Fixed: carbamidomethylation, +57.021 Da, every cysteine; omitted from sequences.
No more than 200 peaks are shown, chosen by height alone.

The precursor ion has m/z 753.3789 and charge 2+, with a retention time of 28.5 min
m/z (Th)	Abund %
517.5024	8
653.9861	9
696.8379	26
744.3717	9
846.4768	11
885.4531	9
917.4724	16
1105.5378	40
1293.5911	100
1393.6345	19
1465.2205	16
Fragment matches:
917.4724,y7
1105.5378,y9 +GM
1293.5911,y11 +GM
696.8379,y12 2+ +V
744.3717,parent-H2O 2+
Candidates, best first:
1. IVGMGMNEEELKR (high, 90%)
Modifications: none | Molecular formula: C62H108N18O21S2 | Theoretical neutral mass: 1504.7378 Da | Bond coverage: 4 of 12 | Neutral mass: 1504.743 Da

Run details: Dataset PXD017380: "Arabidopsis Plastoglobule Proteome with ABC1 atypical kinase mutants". The sample was prepared from Arabidopsis thaliana. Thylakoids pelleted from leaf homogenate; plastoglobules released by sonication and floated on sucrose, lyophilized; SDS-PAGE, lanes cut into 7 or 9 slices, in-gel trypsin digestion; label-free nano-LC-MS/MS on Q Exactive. Proteins were proteolysed with trypsin. Acquisition instrument: Q Exactive.